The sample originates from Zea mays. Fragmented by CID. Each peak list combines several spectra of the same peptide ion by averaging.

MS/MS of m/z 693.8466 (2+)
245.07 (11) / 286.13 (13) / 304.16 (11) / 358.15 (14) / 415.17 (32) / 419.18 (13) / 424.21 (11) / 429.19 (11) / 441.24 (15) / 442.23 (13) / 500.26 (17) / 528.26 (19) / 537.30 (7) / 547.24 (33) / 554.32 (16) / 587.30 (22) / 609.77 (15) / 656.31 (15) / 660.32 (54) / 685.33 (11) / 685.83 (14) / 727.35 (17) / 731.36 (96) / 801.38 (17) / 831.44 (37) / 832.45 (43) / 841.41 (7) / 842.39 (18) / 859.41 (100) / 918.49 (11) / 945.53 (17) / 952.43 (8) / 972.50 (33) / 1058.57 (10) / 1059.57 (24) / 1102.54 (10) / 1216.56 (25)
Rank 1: AVDELQALQDER
Match confidence: 0.99
Chemical formula: C57H95N17O23
Matched intensity: 65%
Residues the ladder does not order: A1-V2, E11-R12
Assigned peaks:
245.07,DE internal
286.13,b_3
304.16,y_2
358.15,DEL internal
415.17,b_4
419.18,y_3
441.24,QALQ internal
500.26,a_5
528.26,b_5
547.24,y_4
656.31,b_6
660.32,y_5
727.35,b_7
731.36,y_6
841.41,y_7-H2O
842.39,y_7-NH3
859.41,y_7
972.50,y_8
1216.56,y_10